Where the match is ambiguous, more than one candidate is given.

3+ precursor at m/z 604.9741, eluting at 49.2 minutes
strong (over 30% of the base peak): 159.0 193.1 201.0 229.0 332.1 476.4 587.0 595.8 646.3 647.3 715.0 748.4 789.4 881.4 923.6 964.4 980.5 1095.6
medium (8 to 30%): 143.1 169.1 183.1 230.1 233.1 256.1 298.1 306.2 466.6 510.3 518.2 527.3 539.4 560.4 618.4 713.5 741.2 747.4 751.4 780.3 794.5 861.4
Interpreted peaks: 332.1 [y2], 518.2 [y4], 748.4 [y6], 861.4 [y7], 595.8 [y10(2+)], 646.3 [y11(2+)], 183.1 [b3(2+)], 751.4 [b7], 741.2 [b14(2+)], 233.1 [b2-H2O]
Candidate: LHLGTTQNSLTEADFR(+10.01)
Estimated probability: 99%
Competing matches: none in contention
PTMs: a heavy SILAC label on R16
Cleavages seen: 8 of 15
Observed mass: 1811.900 Da

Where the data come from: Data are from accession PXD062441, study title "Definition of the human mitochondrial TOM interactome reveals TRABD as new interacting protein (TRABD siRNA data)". The sample was taken from Homo sapiens. Experimental condition: strain: HEK293 Flp-In T-REx; material: whole cell lysate; medium: SILAC DMEM high glucose with 10% dialyzed FBS; time: 72 h after siRNA transfection; silac mix: TRABD siRNA versus non-targeting siRNA. Protease used: trypsin. Peptides were fragmented with HCD and the spectra were recorded on Orbitrap Ascend. Fragment tolerance: 0.5 m/z.